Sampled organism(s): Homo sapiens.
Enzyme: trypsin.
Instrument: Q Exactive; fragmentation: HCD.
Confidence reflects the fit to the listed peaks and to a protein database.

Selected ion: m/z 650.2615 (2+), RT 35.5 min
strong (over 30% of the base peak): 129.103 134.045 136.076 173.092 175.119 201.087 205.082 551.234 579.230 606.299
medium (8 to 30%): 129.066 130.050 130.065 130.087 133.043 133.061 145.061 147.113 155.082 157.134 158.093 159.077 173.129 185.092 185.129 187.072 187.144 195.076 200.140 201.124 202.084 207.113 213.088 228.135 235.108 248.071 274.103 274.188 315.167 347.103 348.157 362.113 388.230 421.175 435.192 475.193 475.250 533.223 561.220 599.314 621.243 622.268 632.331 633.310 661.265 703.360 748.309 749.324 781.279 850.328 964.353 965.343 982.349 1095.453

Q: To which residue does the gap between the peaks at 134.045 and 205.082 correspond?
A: Observed difference: 71.037. Matching residue: alanine (A). Residue mass: 71.037.

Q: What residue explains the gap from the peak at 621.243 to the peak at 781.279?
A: For a gap of 160.036, the match is cysteine (C) with carbamidomethylation, with residue mass 160.031.

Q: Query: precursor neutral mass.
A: Subtract 1.00728 from the m/z and multiply the result by 2: 1298.508 Da.

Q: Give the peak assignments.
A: immonium C(cam) (133.043), y1 (134.045), a2 (173.092), y2-H2O (187.072), b2 (201.087), y2 (205.082), int SGE (274.103), int SNL (315.167), int GEC[Carbamidomethyl] (347.103), b3 (348.157), int C[Carbamidomethyl]SN (362.113), int EFSG (421.175), b4 (435.192), b6 (621.243), y6-H2O (661.265), b7 (781.279), b9-H2O (964.353), b9-NH3 (965.343), b9 (982.349), b10 (1095.453)

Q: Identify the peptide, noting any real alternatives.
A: AEFSGEC[Carbamidomethyl]SNLAD [0.99]

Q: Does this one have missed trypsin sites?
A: No site was missed.